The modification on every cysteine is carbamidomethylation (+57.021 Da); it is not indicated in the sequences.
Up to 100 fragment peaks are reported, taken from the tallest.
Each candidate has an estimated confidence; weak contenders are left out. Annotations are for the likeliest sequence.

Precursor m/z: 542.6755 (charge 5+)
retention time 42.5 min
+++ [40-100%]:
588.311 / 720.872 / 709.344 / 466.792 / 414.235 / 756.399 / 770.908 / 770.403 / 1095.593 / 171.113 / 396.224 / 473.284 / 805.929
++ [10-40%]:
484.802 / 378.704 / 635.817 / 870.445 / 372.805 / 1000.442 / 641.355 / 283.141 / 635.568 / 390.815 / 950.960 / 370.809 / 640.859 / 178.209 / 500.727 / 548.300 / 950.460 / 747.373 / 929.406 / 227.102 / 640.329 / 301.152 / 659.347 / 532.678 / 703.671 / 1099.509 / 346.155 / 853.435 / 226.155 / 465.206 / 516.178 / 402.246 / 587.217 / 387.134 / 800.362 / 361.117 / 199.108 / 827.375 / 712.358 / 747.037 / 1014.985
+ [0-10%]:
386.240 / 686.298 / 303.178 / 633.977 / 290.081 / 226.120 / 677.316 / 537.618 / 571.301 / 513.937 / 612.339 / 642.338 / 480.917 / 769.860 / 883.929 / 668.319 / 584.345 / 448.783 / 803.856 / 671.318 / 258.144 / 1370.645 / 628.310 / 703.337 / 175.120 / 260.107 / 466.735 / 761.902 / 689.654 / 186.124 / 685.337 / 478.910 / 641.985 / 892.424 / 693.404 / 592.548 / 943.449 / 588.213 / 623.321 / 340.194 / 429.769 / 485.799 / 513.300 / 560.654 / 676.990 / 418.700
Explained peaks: y5 588.311, y13++ 720.872, y19+++ 709.344, internal-GDKL 414.235, y7 756.399, y14++ 13C 770.908, y14++ 770.403, y10 1095.593, b2 171.113, y4 473.284, y15++ 805.929, y7++ 378.704, y8 870.445, y12++ 13C 641.355, internal-NPA 283.141, y17++ 13C 950.960, y12++ 640.859, y10++ 548.300, y17++ 950.460, y20+++ 13C 747.373, internal-PE 227.102, internal-GDK 301.152, y6 659.347, b10 1099.509, internal-CGK 346.155, internal-KP 226.155, internal-PECE 516.178, y3 402.246, internal-PECEA 587.217, internal-PEC 387.134, internal-CEA 361.117, internal-PE-CO 199.108, y13-NH3++ 712.358, y20+++ 747.037, y18++ 1014.985, y2 303.178, y17+++ 633.977, internal-EC 290.081, y15+++ 537.618, y14+++ 513.937, y13+++ 480.917, b6 584.345, y1 175.120, internal-VC 260.107, y14-NH3++ 761.902, internal-GK 186.124, y18+++ 676.990
Peptide matches:
#1 AVGDKLPECEAVCGKPKNPADAVQR | 99%
PTMs: only the fixed ones
Calculated monoisotopic mass: 2708.3374 Da
Explained intensity: 63%
Bond coverage: 18 of 24

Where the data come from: Source species: Macaca mulatta. Conditions of this sample: material: depleted plasma; health: cortical injury of primary motor cortex; time: 14 days after injury (before second infusion). Protease for the digest: trypsin. The spectra come from Orbitrap Fusion Lumos, and fragmentation was by HCD.